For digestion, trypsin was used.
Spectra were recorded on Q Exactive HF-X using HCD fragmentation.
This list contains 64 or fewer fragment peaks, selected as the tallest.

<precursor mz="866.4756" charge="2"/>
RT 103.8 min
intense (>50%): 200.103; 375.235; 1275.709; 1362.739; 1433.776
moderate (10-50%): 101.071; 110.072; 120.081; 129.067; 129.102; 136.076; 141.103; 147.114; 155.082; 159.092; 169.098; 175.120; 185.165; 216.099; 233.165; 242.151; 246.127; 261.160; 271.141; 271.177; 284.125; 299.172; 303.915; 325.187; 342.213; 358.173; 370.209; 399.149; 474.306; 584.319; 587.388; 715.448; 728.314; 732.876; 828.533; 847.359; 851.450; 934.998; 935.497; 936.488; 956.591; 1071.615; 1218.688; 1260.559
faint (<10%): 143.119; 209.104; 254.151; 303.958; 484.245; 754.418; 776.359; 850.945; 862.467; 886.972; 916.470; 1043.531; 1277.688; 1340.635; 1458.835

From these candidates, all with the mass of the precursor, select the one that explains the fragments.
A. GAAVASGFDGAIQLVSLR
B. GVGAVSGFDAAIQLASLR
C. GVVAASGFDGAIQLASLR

A; GAAVASGFDGAIQLVSLR.

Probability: 0.99
Identified fragments: 101.071 (a2+), 120.081 (immonium F), 129.067 (b2+), 175.120 (y1+), 200.103 (b3+), 216.099 (internal-ASG), 242.151 (internal-IQ), 271.177 (y2-NH3+), 299.172 (b4+), 342.213 (a5+), 370.209 (b5+), 375.235 (y3+), 474.306 (y4+), 587.388 (y5+), 715.448 (y6+), 776.359 (b9+), 828.533 (y7+), 956.591 (y9+), 1071.615 (y10+), 1218.688 (y11+), 1275.709 (y12+), 1362.739 (y13+), 1433.776 (y14+)